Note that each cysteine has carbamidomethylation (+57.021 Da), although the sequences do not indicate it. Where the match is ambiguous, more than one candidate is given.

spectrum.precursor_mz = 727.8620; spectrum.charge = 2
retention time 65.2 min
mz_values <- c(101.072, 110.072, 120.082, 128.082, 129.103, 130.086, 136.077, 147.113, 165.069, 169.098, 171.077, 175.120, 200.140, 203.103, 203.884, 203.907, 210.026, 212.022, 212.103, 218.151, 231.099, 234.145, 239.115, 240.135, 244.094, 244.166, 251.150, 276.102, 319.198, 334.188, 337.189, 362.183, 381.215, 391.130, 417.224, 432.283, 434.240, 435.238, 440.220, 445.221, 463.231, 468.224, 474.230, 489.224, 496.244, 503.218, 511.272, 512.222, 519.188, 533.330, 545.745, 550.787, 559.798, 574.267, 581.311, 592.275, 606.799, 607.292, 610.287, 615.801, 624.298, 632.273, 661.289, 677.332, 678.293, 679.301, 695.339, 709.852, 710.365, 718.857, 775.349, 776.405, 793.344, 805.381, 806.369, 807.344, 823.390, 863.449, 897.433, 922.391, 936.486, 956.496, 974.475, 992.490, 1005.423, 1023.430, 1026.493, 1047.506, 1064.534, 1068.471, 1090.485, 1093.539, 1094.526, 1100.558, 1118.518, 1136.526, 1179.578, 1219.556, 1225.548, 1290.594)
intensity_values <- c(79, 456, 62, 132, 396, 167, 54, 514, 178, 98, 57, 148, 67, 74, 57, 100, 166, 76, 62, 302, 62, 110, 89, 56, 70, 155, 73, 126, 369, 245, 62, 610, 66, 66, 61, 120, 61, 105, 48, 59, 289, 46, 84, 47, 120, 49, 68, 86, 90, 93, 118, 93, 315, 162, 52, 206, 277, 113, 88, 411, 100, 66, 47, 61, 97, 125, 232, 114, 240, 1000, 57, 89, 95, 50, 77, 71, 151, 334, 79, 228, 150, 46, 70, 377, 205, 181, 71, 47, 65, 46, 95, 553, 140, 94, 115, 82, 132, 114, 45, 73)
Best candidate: [Gln->pyro-Glu]-QLHTESNETLTAK - 99%
PTMs: cyclisation to pyroglutamate on the N-terminus
Chemical formula: C61H99N17O24
Monoisotopic mass: 1453.7049 Da
Error: +3.1 ppm
Share of listed intensity explained: 63%
Bonds covered: 11 of 12
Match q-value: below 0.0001
Taxon: Homo sapiens
Fragment assignments: 147.113 (y1), 218.151 (y2), 319.198 (y3), 432.283 (y4), 533.330 (y5), 863.449 (y8), 992.490 (y9), 1093.539 (y10), 615.801 (y11++), 362.183 (b3), 463.231 (b4), 592.275 (b5), 679.301 (b6), 793.344 (b7), 922.391 (b8), 1023.430 (b9), 512.222 (b9++), 1136.526 (b10), 129.103 (y1-H2O), 130.086 (y1-NH3), 200.140 (y2-H2O), 974.475 (y9-H2O), 606.799 (y11-H2O++), 607.292 (y11-NH3++), 445.221 (b4-H2O), 574.267 (b5-H2O), 661.289 (b6-H2O), 1005.423 (b9-H2O), 503.218 (b9-H2O++), 1118.518 (b10-H2O), 1219.556 (b11-H2O), 610.287 (b11-H2O++), 1290.594 (b12-H2O), 334.188 (a3), 435.238 (a4), 718.857 (precursor-H2O++), 203.103 (int TE-CO), 231.099 (int TE), 239.115 (int HT), 244.094 (int NE), 251.150 (int LH), 101.072 (imm(Q)), 110.072 (imm(H))

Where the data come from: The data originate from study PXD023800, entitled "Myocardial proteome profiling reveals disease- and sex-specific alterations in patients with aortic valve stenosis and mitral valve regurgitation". The sample analysed here came from Homo sapiens. Digestion enzyme: trypsin. The peptide ions were fragmented by HCD.